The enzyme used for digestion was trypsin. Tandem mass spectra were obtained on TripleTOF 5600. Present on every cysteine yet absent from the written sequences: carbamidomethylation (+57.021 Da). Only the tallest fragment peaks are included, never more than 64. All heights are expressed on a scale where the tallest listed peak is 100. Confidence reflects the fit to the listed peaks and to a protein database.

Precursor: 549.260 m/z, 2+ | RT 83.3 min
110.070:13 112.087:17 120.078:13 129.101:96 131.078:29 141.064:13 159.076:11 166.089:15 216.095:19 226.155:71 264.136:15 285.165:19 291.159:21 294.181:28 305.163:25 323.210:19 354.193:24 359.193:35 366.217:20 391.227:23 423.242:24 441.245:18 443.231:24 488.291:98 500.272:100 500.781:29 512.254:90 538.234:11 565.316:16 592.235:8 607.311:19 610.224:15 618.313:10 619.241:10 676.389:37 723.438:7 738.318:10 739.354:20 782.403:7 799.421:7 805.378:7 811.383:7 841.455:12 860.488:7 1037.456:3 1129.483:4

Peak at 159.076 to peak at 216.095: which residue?
The gap is 57.019, which matches glycine (G), residue mass 57.021.

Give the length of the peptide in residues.
The peptide is 10 residues long.

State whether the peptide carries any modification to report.
Yes. The peptide carries the following: phosphorylation on S6.

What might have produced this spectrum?
ASGARS(+79.97)PPKF
Probability correct: 99%

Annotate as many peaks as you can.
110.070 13 unknown
112.087 17 immonium R-NH3
120.078 13 immonium F
129.101 96 unknown
131.078 29 unknown
141.064 13 b2-H2O
159.076 11 b2
166.089 15 y1
216.095 19 b3
226.155 71 int(PK)
264.136 15 unknown
285.165 19 int(GAR)
291.159 21 unknown
294.181 28 y2
305.163 25 b7-H3PO4^2
323.210 19 unknown
354.193 24 unknown
359.193 35 unknown
366.217 20 unknown
391.227 23 y3
423.242 24 unknown
441.245 18 unknown
443.231 24 b5
488.291 98 y4
500.272 100 prec-H3PO4^2
500.781 29 unknown
512.254 90 b6-H3PO4
538.234 11 unknown
565.316 16 unknown
592.235 8 b6-H2O
607.311 19 unknown
610.224 15 b6
618.313 10 unknown
619.241 10 unknown
676.389 37 unknown
723.438 7 unknown
738.318 10 unknown
739.354 20 unknown
782.403 7 unknown
799.421 7 unknown
805.378 7 unknown
811.383 7 y6
841.455 12 y8-H3PO4
860.488 7 unknown
1037.456 3 unknown
1129.483 4 unknown

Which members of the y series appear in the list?
y1, y2, y3, y4 and y6.

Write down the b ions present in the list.
b2, b3, b5 and b6.